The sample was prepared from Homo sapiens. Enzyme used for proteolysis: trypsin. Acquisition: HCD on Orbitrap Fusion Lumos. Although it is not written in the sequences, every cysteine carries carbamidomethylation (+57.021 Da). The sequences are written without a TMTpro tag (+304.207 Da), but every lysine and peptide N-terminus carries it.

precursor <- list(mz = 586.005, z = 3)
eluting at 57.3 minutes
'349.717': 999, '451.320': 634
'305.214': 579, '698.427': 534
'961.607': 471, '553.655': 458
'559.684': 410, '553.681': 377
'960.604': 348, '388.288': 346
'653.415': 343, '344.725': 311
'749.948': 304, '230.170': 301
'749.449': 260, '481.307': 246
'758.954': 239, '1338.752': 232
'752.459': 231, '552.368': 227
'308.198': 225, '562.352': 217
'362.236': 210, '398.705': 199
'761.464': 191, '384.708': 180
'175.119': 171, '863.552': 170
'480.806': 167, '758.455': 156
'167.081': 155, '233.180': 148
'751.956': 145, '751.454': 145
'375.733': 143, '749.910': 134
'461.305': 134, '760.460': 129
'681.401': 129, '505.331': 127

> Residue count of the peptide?
10 residues.

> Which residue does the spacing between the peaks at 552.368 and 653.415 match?
For a gap of 101.047, the match is threonine (T), with residue mass 101.048.

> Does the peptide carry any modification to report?
Yes, phosphorylation on T4.

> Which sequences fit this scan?
GPRT[+79.9663]PPITTK, secure

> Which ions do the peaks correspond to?
305.21 [intact tag]; 308.20 [b3^2+]; 349.72 [b4-H3PO4^2+]; 362.24 [b1]; 398.71 [b4^2+]; 451.32 [y1]; 480.81 [y6^2+]; 552.37 [y2]; 653.42 [y3]; 698.43 [b4-H3PO4]; 863.55 [y5]; 960.60 [y6]

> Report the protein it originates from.
Zinc finger CCCH domain-containing protein 13 (ZC3H13, Q5T200), residues 1030 to 1039.

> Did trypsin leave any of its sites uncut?
n = 1; after R3.

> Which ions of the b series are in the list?
b1, b3 and b4.

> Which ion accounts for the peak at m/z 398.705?
m/z 398.705: b4^2+, the first 4 residues (GPRT), charge 2+.